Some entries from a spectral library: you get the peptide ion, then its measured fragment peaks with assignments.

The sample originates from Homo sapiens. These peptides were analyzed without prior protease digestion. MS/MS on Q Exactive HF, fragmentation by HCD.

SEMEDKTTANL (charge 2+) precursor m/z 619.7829
86.097 80 imm(L/I)
87.056 17 imm(N)
91.055 9
102.056 14 imm(E)
104.053 29 imm(M)
106.050 5
110.072 20
120.081 20
126.055 9
129.103 95
132.102 20 y1
154.050 13
166.054 6
166.062 5
171.077 19
173.092 14 internal-TA
181.134 7
185.092 6 internal-TT-H2O
186.088 5 internal-AN
187.108 7
189.087 81 a2
200.140 8
201.087 23
201.124 7
203.103 19 internal-TT
212.092 9
212.709 24
217.082 100 b2
226.119 5
226.156 7
228.135 6 y2-H2O
229.119 18 y2-NH3
231.098 12
233.096 5 internal-EM-CO
237.135 9
240.135 6
244.130 8 internal-DK
246.145 19 y2
253.086 5
261.090 11 internal-EM
300.156 4 y3-NH3
302.167 5
348.122 7 b3
350.139 7
376.118 7 internal-MED
500.249 4
517.262 5
531.290 6
591.360 10
647.376 5 y6
663.767 4
697.411 6
710.419 5
762.400 10 y7
777.346 8
821.339 5 b7
891.443 7 y8
892.374 8
904.377 5 b8-H2O
975.412 5 b9-H2O
993.416 5 b9
1009.463 8
1022.486 9 y9
1108.445 10
Estimated confidence: very strong, 99%

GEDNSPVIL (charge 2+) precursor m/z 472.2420
69.071 2
70.066 9 imm(P)
72.082 14 imm(V)
84.045 2 imm(E-H2O)
84.081 2
86.097 100 imm(L/I)
87.056 2 imm(N)
89.060 1
101.072 2
102.055 4 imm(E)
110.072 1
118.087 1
120.081 3
129.103 4
130.050 1
132.102 38 y1
133.086 2
141.066 4
143.118 2
159.077 5 a2
169.134 5 internal-PV-CO
173.092 3
173.129 1
183.113 1
187.072 7 b2
189.124 2
197.129 6 internal-PV
199.181 2
201.088 2
201.124 2
213.329 3
215.139 1
229.119 1
230.078 1 internal-DN
242.078 1
245.186 10 y2
266.150 1 internal-SPV-H2O
284.160 2 internal-SPV
286.140 3
299.622 2
302.099 1 b3
310.213 1 internal-PVI
317.110 1 internal-DNS
328.133 2
342.167 1
364.143 1
377.170 1
378.141 2
383.194 1
405.681 1
406.652 2
414.685 1
418.978 1
419.168 1
428.172 4
438.967 2
485.163 2 b5-H2O
486.149 1 b5-NH3
503.173 4 b5
600.229 1 b6
664.258 1
681.286 2 b7-H2O
682.269 3 b7-NH3
699.295 3 b7
Estimated confidence: very strong, 99%

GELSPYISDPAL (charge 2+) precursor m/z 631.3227
87.045 31
87.048 2
89.060 82
95.050 5
99.045 12
102.055 4 imm(E)
107.071 4
110.072 3
111.045 17
113.060 9
115.087 2
117.091 6
120.081 3
125.060 7
129.103 9
131.071 8
132.102 19 y1
133.086 100
136.076 10 imm(Y)
137.060 15
141.102 4
151.097 3
153.055 14
155.070 63
157.086 2
157.134 2
159.077 6 a2
169.097 12
173.081 4
173.129 2
175.097 6
177.112 23
187.071 14 b2
195.123 3
199.097 17
199.181 2
201.124 9
203.139 3 y2
213.087 3
213.571 9
217.107 4
233.129 6
239.149 3
243.123 5
261.123 14
274.104 2
284.125 3
287.149 6
300.156 7 b3
300.192 33 y3
331.173 2
348.156 4
369.177 4 b4-H2O
371.156 3
374.208 4
387.187 7 b4
415.220 4 y4
461.240 4
484.241 3 b5
558.259 3
576.267 13
647.304 3 b6
744.355 2
760.384 3 b7
Estimated confidence: very strong, 99%

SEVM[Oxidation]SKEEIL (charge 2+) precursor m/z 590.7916
84.045 4 imm(E-H2O)
84.081 9 imm(K-NH3)
86.052 2
86.097 100 imm(L/I)
102.055 9 imm(E)
110.072 2
120.081 5
126.055 3
129.102 10
132.102 40 y1
136.076 4
154.050 5
166.053 2
166.087 4
171.077 6
173.092 4
189.087 31 a2
201.087 3
201.123 3
212.673 7
215.139 3
216.135 2 internal-SK
217.082 58 b2
235.075 2 internal-M[Oxidation]S
245.186 11 y2
247.111 5 internal-VM[Oxidation]
259.093 2 internal-EE
279.138 2
316.151 10 b3
360.666 2
363.169 2 internal-M[Oxidation]SK
403.211 5
417.207 3
419.193 3
454.707 2
463.186 5 b4
468.702 4 b8^2
474.223 3 internal-SKEE
492.214 2 internal-M[Oxidation]SKE
550.219 2 b5
557.258 2
559.311 2
569.293 2
587.304 5
621.256 5
631.368 2 y5
670.340 2
702.314 2
706.347 2
718.396 6 y6
720.323 8
734.338 4
743.359 2 b7-CH4SO
769.408 4
789.348 2 b7-H2O
805.413 2
807.354 5 b7
833.409 5
865.434 8 y7
872.398 6 b8-CH4SO
918.389 3 b8-H2O
936.399 21 b8
964.505 4 y8
1049.483 4 b9
Estimated confidence: strong, 90%